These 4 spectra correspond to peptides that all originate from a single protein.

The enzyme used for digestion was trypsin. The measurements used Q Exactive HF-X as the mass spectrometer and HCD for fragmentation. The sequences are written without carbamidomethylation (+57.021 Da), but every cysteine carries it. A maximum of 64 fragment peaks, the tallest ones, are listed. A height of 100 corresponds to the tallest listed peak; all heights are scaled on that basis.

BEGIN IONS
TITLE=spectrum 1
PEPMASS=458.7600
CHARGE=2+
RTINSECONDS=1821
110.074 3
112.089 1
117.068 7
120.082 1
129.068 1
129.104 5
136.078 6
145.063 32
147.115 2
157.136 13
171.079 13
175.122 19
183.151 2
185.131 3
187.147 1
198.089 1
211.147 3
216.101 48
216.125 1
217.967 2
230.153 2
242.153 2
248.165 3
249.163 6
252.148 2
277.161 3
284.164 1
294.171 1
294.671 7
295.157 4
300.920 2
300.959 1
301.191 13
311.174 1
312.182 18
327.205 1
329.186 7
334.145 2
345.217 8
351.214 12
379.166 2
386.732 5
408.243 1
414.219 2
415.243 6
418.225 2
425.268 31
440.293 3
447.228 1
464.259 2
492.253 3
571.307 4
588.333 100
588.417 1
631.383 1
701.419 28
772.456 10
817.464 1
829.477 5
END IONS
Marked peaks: y(1) +R at 175.122; y(2) +H at 312.182; y(3) +I at 425.268; y(4) +Y at 588.333; y(4)(2+) at 294.671; y(5) +I at 701.419; y(5)(2+) at 351.214; y(6) +A at 772.456; y(6)(2+) at 386.732; y(7) +G at 829.477; y(7)(2+) at 415.243; b(2) +SG at 145.063; b(3) +A at 216.101; b(4) +I at 329.186; b(5) +Y at 492.253; y(2)-H2O at 294.171; y(2)-NH3 at 295.157; y(3)-NH3 at 408.243; y(4)-NH3 at 571.307; b(3)-H2O at 198.089; b(4)-H2O at 311.174; a(2) at 117.068; a(4) at 301.191; a(5) at 464.259; GA internal at 129.068; AI-CO internal at 157.136; AI internal at 185.131; GAI internal at 242.153; IY-CO internal at 249.163; IY internal at 277.161; YIH internal at 414.219; imm. H at 110.074; imm. R-NH3 at 112.089; imm. Y at 136.078
Sequence: SGAIYIHR
Confidence: very strong
Also possible: none in contention

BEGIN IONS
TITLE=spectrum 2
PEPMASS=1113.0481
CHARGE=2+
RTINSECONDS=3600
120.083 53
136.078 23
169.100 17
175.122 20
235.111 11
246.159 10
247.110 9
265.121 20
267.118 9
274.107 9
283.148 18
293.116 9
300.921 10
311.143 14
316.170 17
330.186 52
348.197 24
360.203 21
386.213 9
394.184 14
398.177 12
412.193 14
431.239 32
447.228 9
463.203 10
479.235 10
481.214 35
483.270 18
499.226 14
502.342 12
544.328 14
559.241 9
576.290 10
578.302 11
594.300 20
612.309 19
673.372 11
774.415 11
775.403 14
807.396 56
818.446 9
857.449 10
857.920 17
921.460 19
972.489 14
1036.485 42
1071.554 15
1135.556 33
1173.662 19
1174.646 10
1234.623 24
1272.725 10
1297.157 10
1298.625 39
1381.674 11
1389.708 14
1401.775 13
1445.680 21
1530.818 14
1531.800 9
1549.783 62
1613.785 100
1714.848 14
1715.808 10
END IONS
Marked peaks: y(1) +R at 175.122; y(2) +A at 246.159; y(3) +N at 360.203; y(4) +A at 431.239; y(5) +L at 544.328; y(6) +E at 673.372; y(7) +T at 774.415; y(8) +M[Oxidation] at 921.460; y(9) +D at 1036.485; y(10) +V at 1135.556; y(11) +Y at 1298.625; y(12) +F at 1445.680; y(14) +PA at 1613.785; y(14)(2+) at 807.396; y(15) +T at 1714.848; y(15)(2+) at 857.920; b(3) +LSF at 348.197; b(5) +YT at 612.309; y(9)-CH4SO at 972.489; y(10)-CH4SO at 1071.554; y(11)-CH4SO at 1234.623; y(14)-CH4SO at 1549.783; b(3)-H2O at 330.186; b(5)-H2O at 594.300; PA internal at 169.100; SF internal at 235.111; YT-H2O internal at 247.110; YT internal at 265.121; FY-CO internal at 283.148; FY internal at 311.143; PAF internal at 316.170; FYT-H2O internal at 394.184; SFY internal at 398.177; FYT internal at 412.193; PAFY internal at 479.235; SFYT internal at 499.226; PAFYV internal at 578.302; imm. F at 120.083; imm. Y at 136.078
Sequence: LSFYTPAFYVDM[Oxidation]TELANAR
Confidence: very strong
Also possible: none in contention
Probably co-isolated: MYEGTLEEVNEDSLILTIR, charge 2, m/z 1113.06; its peaks: y(4) at 502.342; y(10) at 1173.662; y(11) at 1272.725; y(12) at 1401.775; y(13) at 1530.818

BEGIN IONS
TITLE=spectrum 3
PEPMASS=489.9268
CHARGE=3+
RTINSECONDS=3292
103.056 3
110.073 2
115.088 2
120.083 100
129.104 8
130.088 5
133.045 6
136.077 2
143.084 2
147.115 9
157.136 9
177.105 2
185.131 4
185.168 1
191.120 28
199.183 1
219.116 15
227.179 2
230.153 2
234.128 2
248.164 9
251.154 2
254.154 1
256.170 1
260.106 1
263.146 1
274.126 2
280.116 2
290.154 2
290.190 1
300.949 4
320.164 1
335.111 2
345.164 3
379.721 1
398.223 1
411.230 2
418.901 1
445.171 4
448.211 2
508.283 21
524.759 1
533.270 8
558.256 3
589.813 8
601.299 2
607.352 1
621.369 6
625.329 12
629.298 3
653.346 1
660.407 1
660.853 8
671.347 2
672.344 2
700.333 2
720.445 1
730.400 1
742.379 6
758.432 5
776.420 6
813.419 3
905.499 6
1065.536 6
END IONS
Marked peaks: y(1) +K at 147.115; y(2) +T at 248.164; y(3) +Y at 411.230; y(4) +P at 508.283; y(5) +L at 621.369; y(6) +H at 758.432; y(6)(2+) at 379.721; y(7) +F at 905.499; y(8) +C at 1065.536; y(8)(2+) at 533.270; y(9)(2+) +L at 589.813; y(10)(2+) +A at 625.329; y(11)(2+) +A at 660.853; b(2) +FA at 219.116; b(3) +A at 290.154; y(1)-H2O at 129.104; y(1)-NH3 at 130.088; y(2)-H2O at 230.153; y(8)-NH3(2+) at 524.759; a(2) at 191.120; AA-CO internal at 115.088; AA internal at 143.084; AL-CO internal at 157.136; AL internal at 185.131; HL internal at 251.154; AAL internal at 256.170; LC internal at 274.126; ALC internal at 345.164; FHL internal at 398.223; CFH internal at 445.171; LCFH internal at 558.256; imm. H at 110.073; imm. F at 120.083; imm. C(cam) at 133.045; imm. Y at 136.077
Sequence: FAALCFHLPYTK
Confidence: very strong
Also possible: none in contention

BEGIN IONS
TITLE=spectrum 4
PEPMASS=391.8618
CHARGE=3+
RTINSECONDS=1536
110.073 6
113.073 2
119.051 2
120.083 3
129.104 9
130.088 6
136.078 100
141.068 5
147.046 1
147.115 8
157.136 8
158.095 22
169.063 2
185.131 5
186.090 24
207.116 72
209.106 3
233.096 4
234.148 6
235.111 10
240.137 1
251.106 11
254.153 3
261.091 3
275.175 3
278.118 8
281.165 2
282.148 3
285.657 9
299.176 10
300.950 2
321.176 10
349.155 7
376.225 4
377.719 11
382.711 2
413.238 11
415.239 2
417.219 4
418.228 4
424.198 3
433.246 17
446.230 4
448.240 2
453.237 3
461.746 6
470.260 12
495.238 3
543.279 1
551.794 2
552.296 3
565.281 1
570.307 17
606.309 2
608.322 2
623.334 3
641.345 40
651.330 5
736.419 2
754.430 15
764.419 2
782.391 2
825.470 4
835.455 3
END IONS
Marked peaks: y(1) +K at 147.115; y(2) +S at 234.148; y(4) +PD at 446.230; y(7) +AQH at 782.391; y(8)(2+) +I at 448.240; y(1)-H2O at 129.104; y(1)-NH3 at 130.088; y(5)-H2O at 565.281; b(2)-H2O at 261.091; a(2) at 251.106; imm. H at 110.073; imm. Y at 136.078
Sequence: DYIAQHPDSK
Confidence: very strong
Also possible: none in contention

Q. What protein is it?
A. Hydroxymethylglutaryl-CoA synthase (RAK27_11100, A0AAW9K688, Carnobacterium maltaromaticum).

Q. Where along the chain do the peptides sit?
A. LSFYTPAFYVDMTELANAR (8-26), SGAIYIHR (87-94), DYIAQHPDSK (123-132), FAALCFHLPYTK (227-238).

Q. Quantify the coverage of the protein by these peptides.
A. covered=49; length=390 residues; coverage=13%